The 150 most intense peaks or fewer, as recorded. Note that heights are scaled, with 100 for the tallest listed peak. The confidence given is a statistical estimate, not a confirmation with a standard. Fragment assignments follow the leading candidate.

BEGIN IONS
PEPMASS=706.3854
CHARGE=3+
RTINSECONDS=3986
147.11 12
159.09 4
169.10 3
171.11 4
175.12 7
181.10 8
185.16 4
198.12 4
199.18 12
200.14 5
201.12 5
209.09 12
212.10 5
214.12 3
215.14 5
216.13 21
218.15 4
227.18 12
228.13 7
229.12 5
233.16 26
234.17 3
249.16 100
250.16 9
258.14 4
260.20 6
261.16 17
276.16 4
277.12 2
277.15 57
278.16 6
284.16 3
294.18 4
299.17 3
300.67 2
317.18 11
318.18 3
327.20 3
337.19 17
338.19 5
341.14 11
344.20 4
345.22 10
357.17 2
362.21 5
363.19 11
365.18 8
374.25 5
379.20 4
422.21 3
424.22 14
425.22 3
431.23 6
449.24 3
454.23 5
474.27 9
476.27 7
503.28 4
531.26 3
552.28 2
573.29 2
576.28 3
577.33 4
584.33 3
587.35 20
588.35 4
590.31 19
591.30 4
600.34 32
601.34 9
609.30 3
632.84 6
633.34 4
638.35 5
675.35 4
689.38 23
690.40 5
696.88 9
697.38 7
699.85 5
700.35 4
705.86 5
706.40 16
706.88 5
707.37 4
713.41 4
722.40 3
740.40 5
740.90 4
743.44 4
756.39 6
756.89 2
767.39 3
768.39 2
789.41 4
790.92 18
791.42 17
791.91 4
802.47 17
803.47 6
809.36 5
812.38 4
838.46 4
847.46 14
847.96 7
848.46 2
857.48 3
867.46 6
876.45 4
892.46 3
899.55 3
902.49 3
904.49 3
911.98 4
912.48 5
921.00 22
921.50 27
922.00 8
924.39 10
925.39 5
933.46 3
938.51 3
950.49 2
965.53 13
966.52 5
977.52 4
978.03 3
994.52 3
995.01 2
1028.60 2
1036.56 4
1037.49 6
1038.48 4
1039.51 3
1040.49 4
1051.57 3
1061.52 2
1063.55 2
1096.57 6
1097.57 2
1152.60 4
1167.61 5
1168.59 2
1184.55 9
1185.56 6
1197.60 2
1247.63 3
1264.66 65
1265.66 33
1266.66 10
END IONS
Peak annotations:
147.11	y1
276.16	y2
363.19	y3
476.27	y4
590.31	y5
689.38	y6
802.47	y7
965.53	y8
1096.57	y9
1167.61	y10
1264.66	y11
632.84	y11++
696.88	y12++
740.40	y13++
790.92	y14++
847.46	y15++
921.00	y16++
277.15	b2
424.22	b3
1152.60	b10
258.14	y2-H2O
573.29	y5-NH3
1247.63	y11-NH3
838.46	y15-H2O++
911.98	y16-H2O++
249.16	a2
169.10	int PA
198.12	int SK-H2O
200.14	int NL-CO
201.12	int LS
214.12	int VN
215.14	int LT
216.13	int SK
228.13	int NL
233.16	int LF-CO
261.16	int LF
299.17	int TSK-H2O
317.18	int TSK
327.20	int LVN
344.20	int FLT-H2O
362.21	int FLT
374.25	int LFL
449.24	int FLTS
576.28	int PAMYL
675.35	int PAMYLV
234.17	int LF-CO 13C
250.16	a2 13C
278.16	b2 13C
425.22	b3 13C
633.34	y11++ 13C
697.38	y12++ 13C
740.90	y13++ 13C
791.42	y14++ 13C
803.47	y7 13C
847.96	y15++ 13C
848.46	y15++ 13C2
912.48	y16-H2O++ 13C
921.50	y16++ 13C
922.00	y16++ 13C2
1097.57	y9 13C
1265.66	y11 13C
1266.66	y11 13C2
Top candidate: YLFLTSKPAMYLVNLSEK
Confidence: 99%
Modifications: none
Precursor error: +3.1 ppm
Matched intensity: 61%
Bond coverage: 16 of 17
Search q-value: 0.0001
Taxon: Psylliodes chrysocephalus
Precursor neutral mass: 2116.134 Da

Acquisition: Sample species: Psylliodes chrysocephalus. The sample was digested using trypsin. Spectra were acquired by HCD fragmentation; the instrument was Q Exactive.